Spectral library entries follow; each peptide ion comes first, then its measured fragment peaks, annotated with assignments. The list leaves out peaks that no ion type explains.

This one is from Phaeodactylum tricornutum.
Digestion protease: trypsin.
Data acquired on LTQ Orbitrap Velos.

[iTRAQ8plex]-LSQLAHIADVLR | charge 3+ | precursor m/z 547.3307
101.071 9 immonium Q
110.071 100 immonium H
175.119 32 y1
181.108 9 internal AH-CO
209.103 7 internal AH
223.155 12 internal HI-CO
251.149 8 internal HI
305.209 14 intact tag
322.187 9 internal LAH
387.271 34 y3
412.243 41 y7++
418.294 39 b1
447.760 7 y8++
477.786 34 b6++
487.316 13 b2-H2O
502.299 12 y4
505.325 16 b2
534.327 6 b7++
573.335 89 y5
615.375 11 b3-H2O
627.359 21 b9++
633.384 67 b3
686.419 90 y6
718.472 8 a4
746.468 41 b4
817.506 68 b5
823.477 58 y7
894.513 31 y8
1007.597 10 y9
Certainty: firm, 99%

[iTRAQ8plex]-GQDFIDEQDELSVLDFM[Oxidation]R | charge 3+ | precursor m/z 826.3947
101.071 10 immonium Q
102.055 14 immonium E
175.119 22 y1
217.082 14 internal DE-CO
244.093 21 internal QD
245.077 45 internal DE
305.209 14 intact tag
355.125 14 internal DEQ-H2O
373.135 26 internal DEQ
405.223 24 y3-CH4SO
469.221 23 y3
488.163 17 internal DEQD
490.289 20 b2
520.251 24 y4-CH4SO
584.250 32 y4
605.316 82 b3
633.334 35 y5-CH4SO
697.333 52 y5
732.407 22 y6-CH4SO
752.384 100 b4
796.403 25 y6
819.436 69 y7-CH4SO
837.472 12 a5
865.468 93 b5
883.434 55 y7
932.519 26 y8-CH4SO
980.494 61 b6
996.521 18 y8
1109.537 46 b7
1176.590 16 y10-CH4SO
1237.598 16 b8
1352.615 12 b9
1481.672 17 b10
Certainty: firm, 99%

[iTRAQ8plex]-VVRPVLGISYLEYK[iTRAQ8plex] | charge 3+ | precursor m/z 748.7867
136.076 60 immonium Y
305.210 29 intact tag
404.278 26 b1
451.316 78 y1
513.342 27 b7++
569.884 38 b8++
604.394 23 b9-H2O++
613.400 100 b9++
614.379 74 y2
685.926 39 b10-H2O++
694.930 64 b10++
743.119 21 prec-NH3+++
743.420 70 y3
751.473 55 b11++
815.994 70 b12++
856.504 40 y4
921.046 16 y13++
1019.571 16 y5
1106.602 25 y6
1138.760 15 b8
1225.785 23 b9
1388.857 18 b10
Certainty: firm, 99%

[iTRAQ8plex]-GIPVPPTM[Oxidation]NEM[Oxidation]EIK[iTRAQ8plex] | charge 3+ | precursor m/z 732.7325
199.107 6 internal PT
305.211 10 intact tag
362.231 19 b1
447.318 11 a2
451.314 32 y1
475.315 67 b2
564.398 13 y2
572.368 13 b3
643.440 21 a4
671.436 100 b4
686.281 9 internal PPTM[Oxidation]NE
693.441 9 y3
754.377 9 y10-H2O++
754.867 7 y10-NH3++
763.380 38 y10++
840.479 11 y4
969.517 4 y5
Certainty: firm, 99%

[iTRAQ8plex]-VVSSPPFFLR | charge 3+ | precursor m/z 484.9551
175.119 12 y1
217.133 4 internal PF-CO
245.128 8 internal PF
305.209 16 intact tag
340.199 14 y5++
376.282 8 a1
388.726 30 y6++
392.196 6 internal PFF
404.277 100 b1
435.271 9 y3
503.345 26 b2
572.367 20 b3-H2O
582.339 18 y4
590.377 10 b3
659.400 15 b4-H2O
662.363 4 y5-NH3
677.409 11 b4
679.391 90 y5
759.420 5 y6-NH3
776.443 35 y6
863.475 7 y7
950.507 14 y8
Certainty: firm, 99%